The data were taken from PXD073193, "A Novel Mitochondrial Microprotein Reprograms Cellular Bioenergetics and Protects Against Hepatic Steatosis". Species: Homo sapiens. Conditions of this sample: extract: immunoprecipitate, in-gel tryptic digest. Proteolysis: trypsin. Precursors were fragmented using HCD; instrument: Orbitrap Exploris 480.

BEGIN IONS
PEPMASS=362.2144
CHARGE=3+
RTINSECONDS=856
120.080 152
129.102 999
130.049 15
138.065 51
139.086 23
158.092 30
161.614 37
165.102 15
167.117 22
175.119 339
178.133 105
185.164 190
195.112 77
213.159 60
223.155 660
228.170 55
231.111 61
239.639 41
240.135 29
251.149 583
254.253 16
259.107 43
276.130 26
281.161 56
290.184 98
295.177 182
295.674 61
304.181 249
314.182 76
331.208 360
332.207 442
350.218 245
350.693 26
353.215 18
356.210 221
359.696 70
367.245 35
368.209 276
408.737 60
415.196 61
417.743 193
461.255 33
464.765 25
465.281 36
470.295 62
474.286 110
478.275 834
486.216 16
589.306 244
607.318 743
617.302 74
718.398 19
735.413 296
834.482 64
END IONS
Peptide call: HIVKEFK[Formyl]R - good, 90%
Matched intensity: 77%
Bonds covered: 7 of 7
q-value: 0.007
Protein: Stress-70 protein, mitochondrial (HSPA9, P38646)
Residues: 285-292
Organism: Homo sapiens
Precursor neutral mass: 1083.621 Da
Ions assigned: imm F 120.080, y1-NH3 158.092, y1 175.119, IV-CO internal 185.164, IV internal 213.159, a2 223.155, VK internal 228.170, y3++ 239.639, b2 251.149, b5-H2O++ 295.177, b5++ 304.181, y2-NH3 314.182, y2 331.208, b3-H2O 332.207, b3 350.218, p-H2O+++ 356.210, y5-NH3++ 359.696, y5++ 368.209, y6-H2O++ 408.737, y6++ 417.743, y7-H2O++ 465.281, IVKE internal 470.295, y7++ 474.286, y3 478.275, y4-H2O 589.306, y4 607.318, y5 735.413, y6 834.482